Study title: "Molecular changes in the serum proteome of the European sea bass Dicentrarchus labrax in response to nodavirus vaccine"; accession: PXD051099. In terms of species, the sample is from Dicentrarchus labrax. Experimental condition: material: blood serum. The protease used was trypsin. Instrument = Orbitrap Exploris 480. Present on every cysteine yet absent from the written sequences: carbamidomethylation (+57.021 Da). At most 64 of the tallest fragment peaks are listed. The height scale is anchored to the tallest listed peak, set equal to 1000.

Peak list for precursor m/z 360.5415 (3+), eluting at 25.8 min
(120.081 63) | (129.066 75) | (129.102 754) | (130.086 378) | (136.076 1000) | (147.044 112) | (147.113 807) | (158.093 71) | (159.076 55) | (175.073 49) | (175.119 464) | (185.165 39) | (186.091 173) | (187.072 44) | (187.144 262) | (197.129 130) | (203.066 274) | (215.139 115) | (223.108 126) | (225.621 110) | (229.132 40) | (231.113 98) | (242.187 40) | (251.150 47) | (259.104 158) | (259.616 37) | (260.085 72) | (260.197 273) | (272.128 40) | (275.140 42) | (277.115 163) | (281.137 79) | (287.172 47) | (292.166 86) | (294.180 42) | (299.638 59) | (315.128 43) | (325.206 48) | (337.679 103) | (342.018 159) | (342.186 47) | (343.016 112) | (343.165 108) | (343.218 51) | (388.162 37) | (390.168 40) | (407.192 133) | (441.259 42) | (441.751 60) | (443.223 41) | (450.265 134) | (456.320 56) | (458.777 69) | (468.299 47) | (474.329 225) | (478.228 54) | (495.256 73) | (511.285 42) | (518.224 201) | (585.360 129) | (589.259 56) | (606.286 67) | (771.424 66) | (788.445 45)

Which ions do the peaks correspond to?
| m/z | ion |
|---|---|
| 129.102 | y1-H2O |
| 130.086 | y1-NH3 |
| 136.076 | Y immonium |
| 147.113 | y1 |
| 159.076 | internal DA-CO |
| 187.072 | internal DA |
| 187.144 | internal LT-CO |
| 197.129 | internal LT-H2O |
| 215.139 | internal LT |
| 242.187 | y2-H2O |
| 260.197 | y2 |
| 275.140 | b2-NH3 |
| 292.166 | b2 |
| 315.128 | internal DAQ |
| 390.168 | b3-NH3 |
| 407.192 | b3 |
| 443.223 | internal KDAQ |
| 450.265 | y8-NH3^2 |
| 456.320 | y4-H2O |
| 458.777 | y8^2 |
| 474.329 | y4 |
| 478.228 | b4 |
| 585.360 | y5-NH3 |
| 589.259 | b5-NH3 |
| 606.286 | b5 |
| 771.424 | y7-NH3 |
| 788.445 | y7 |

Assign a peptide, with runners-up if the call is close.
- YKDAQLTLK | near certain

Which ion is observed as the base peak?
m/z 136.076 is labelled Y immonium, which refers to the immonium ion of tyrosine.